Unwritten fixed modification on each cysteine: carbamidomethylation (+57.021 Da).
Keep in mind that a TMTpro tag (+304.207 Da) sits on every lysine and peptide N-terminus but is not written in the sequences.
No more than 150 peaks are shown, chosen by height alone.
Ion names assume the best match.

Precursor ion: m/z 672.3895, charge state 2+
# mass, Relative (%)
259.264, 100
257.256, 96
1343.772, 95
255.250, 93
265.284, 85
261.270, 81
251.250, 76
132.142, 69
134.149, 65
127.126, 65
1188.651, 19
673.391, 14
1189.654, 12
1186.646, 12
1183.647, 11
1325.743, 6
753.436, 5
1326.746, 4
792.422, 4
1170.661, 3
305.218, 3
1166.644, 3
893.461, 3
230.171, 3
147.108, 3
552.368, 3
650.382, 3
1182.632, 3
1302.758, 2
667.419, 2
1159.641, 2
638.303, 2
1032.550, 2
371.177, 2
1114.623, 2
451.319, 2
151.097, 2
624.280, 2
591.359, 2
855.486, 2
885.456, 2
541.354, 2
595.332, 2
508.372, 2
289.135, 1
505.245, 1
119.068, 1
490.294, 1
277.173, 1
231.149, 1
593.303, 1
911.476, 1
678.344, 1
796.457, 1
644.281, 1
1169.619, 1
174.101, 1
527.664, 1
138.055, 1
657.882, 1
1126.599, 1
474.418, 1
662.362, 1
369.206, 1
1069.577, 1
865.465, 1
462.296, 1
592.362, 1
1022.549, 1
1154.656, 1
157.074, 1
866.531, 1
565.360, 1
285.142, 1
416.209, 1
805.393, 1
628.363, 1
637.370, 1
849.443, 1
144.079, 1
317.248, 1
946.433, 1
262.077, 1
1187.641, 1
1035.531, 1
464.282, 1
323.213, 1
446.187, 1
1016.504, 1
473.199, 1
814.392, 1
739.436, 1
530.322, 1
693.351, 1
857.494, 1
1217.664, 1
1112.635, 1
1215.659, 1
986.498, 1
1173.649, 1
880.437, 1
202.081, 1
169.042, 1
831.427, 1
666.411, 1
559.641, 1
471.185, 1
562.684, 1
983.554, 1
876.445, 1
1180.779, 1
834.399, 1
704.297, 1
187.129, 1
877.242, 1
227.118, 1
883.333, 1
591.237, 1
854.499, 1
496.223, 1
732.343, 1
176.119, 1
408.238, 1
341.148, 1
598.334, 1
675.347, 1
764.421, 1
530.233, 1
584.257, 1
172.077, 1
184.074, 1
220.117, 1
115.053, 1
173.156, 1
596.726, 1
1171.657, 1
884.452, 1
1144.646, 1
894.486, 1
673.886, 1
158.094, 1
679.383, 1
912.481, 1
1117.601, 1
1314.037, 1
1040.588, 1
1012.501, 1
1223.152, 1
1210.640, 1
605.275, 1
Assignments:
| m/z | ion |
|---|---|
| 451.32 | y1+ +K |
| 552.37 | y2+ +T |
| 666.41 | y3+ +N |
| 753.44 | y4+ +S |
| 854.50 | y5+ +T |
| 490.29 | b2+ +GQ |
| 792.42 | b5+ +TSN |
| 893.46 | b6+ +T |
| 876.45 | b6-NH3+ |
| 462.30 | a2+ |
| 764.42 | a5+ |
| 865.47 | a6+ |
| 1343.77 | parent+ |
| 127.13 | tag reporter |
| 132.14 | tag reporter |
| 134.15 | tag reporter |
Candidates, best first:
#1 GQTSNTK: 90%
Mods: only the fixed ones; Error: -4.3 ppm; Backbone bonds with an ion: 5 of 6; Source protein: AT hook containing transcription factor 1 (Ahctf1, A0A8C2MCJ9); Residues: 344-350; Species: Cricetulus griseus

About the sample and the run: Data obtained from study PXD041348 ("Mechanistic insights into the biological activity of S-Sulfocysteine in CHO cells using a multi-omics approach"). The analysed material came from Cricetulus griseus. Sample details: run type: fraction series; strain: CHO-K1 GS; material: cells; extract: tryptic peptides, high pH reversed-phase fraction; fraction: fraction 3. Protein cleavage by trypsin. Data were collected on timsTOF Pro.